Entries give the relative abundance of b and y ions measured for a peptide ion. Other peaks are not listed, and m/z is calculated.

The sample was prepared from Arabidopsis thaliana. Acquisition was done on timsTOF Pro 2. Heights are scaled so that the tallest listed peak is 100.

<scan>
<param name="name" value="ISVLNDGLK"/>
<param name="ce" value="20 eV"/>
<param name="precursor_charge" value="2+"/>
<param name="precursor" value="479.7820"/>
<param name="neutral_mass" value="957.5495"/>
<productMz>413.276 546.288 659.372 758.441 845.473</productMz>
<I>50 21 37 100 43</I>
<annotation>"b4" "y5" "y6" "y7" "y8"</annotation>
</scan>

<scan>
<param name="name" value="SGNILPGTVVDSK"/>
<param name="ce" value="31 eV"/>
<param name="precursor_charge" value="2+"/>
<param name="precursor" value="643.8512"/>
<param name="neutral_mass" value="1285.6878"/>
<productMz>259.104 349.172 372.188 448.240 485.272 705.378 802.430 839.462 915.515 1028.599</productMz>
<I>51 80 56 73 32 58 100 28 36 31</I>
<annotation>"b3" "y3" "b4" "y4" "b5" "y7" "y8" "b9" "y9" "y10"</annotation>
</scan>

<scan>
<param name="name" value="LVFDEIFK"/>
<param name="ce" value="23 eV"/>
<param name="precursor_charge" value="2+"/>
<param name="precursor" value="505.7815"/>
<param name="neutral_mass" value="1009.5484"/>
<productMz>407.265 536.308 604.298 651.335 798.403 897.472</productMz>
<I>32 23 35 28 100 17</I>
<annotation>"y3" "y4" "b5" "y5" "y6" "y7"</annotation>
</scan>

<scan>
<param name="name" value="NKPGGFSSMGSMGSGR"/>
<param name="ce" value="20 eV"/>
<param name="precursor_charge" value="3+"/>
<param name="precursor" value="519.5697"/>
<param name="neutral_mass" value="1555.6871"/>
<productMz>319.172 376.194 507.234 525.737 591.258 594.266 651.288 657.782 688.341 775.373 782.328 869.360 906.414 956.392 1050.467</productMz>
<I>73 93 68 7 90 58 80 87 100 64 50 24 100 65 35</I>
<annotation>"y3" "y4" "y5" "b11++" "b12++" "y6" "y7" "y14++" "b7" "b8" "y8" "y9" "b9" "y10" "b11"</annotation>
</scan>